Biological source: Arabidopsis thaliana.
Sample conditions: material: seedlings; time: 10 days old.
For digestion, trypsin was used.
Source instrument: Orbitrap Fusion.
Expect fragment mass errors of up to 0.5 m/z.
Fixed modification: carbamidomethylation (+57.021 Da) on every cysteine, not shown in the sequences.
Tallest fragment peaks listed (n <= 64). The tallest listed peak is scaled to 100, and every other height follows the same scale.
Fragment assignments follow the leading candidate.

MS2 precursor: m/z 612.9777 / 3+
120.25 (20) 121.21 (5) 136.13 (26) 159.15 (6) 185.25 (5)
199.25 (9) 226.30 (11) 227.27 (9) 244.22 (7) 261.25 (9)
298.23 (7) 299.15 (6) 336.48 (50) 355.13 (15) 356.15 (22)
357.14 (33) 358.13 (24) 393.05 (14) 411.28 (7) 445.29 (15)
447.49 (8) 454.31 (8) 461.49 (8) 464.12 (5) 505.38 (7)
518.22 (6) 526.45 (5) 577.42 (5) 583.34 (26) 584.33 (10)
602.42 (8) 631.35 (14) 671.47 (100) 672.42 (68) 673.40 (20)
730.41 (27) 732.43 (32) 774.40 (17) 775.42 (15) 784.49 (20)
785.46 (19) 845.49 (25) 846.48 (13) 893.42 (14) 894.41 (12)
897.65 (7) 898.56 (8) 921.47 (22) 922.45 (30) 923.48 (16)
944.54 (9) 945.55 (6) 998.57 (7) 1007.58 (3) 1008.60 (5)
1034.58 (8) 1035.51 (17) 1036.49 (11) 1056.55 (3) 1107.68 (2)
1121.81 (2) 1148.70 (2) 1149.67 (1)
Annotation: y2 (244.22) | y4 (445.29) | y5 (631.35) | y6 (732.43) | y7 (845.49) | y8 (944.54) | y9 (1107.68) | b4 (454.31) | b5 (583.34) | b6 (730.41) | b7 (893.42) | b7^2 (447.49) | b2 or y2-H2O (226.30) | imm F (120.25) | imm Y (136.13) | imm W (159.15) | b5 iso1 (584.33) | y7 iso1 (846.48) | y8 iso1 (945.55)
Ranking: {"[+26.0157]-AQVEEFYVITWNSPK": 0.85}
Monoisotopic mass: 1835.9094 Da
Mass error: +1.0 ppm
Cleavages seen: 9 of 14